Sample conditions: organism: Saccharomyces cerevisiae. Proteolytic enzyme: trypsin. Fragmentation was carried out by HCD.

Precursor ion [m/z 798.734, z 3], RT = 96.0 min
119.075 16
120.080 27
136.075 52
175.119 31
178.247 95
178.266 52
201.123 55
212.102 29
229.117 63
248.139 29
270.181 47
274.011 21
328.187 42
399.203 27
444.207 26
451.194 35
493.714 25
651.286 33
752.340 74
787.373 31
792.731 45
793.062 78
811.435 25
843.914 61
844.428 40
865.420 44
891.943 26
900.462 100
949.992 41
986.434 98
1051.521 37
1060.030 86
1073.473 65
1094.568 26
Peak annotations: 175.119 y1; 399.203 y6(2+); 787.373 y14(2+); 843.914 y15(2+); 900.462 y16(2+); 949.992 y17(2+); 1060.030 y19(2+); 891.943 y16-NH3(2+); 1051.521 y19-NH3(2+); 248.139 a2; 792.731 p-H2O(3+); 793.062 p-NH3(3+); 120.080 imm. F; 136.075 imm. Y
Call: QFGYVILTTSAGIMDHEEARR
Confidence: 90%
Modifications: none | Theoretical neutral mass: 2393.1798 Da | Intensity explained: 42% | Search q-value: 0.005 | Neutral mass: 2393.180 Da | Stretches of unproven order: Q1-F2, G3-Y4, T8-D15, H16-R20